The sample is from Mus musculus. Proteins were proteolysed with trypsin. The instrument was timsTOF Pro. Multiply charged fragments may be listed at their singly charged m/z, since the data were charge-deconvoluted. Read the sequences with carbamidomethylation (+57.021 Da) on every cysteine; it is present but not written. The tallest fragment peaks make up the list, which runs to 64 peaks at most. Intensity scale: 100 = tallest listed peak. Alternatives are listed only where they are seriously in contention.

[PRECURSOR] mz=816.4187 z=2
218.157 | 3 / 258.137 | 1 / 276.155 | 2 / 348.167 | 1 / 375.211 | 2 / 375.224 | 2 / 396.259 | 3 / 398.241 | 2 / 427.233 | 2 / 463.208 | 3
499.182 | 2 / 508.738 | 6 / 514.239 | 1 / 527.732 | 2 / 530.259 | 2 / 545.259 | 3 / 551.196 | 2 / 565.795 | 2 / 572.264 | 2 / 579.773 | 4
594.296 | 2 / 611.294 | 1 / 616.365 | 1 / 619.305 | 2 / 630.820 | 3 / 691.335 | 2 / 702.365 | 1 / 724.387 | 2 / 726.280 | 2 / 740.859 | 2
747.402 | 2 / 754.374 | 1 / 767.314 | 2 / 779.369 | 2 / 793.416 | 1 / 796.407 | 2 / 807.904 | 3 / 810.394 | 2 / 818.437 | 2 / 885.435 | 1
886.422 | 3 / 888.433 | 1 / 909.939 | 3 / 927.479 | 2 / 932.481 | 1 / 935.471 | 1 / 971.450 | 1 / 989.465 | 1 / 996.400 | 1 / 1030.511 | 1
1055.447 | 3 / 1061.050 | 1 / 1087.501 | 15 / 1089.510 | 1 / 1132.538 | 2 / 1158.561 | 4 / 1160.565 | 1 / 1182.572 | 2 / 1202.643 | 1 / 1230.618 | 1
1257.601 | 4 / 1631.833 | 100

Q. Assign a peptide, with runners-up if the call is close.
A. {"RAAQLCGAGMAAVVEK": "firm"}

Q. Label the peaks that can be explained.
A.
276.155,y2
375.224,y3
427.233,b4
508.738,b10^2+
579.773,b12^2+
594.296,y12-H2O^2+
616.365,y6
747.402,y7
807.904,precursor-NH3^2+
810.394,b8-H2O
885.435,b9
932.481,y10
1087.501,b11
1158.561,b12
1257.601,b13
1631.833,precursor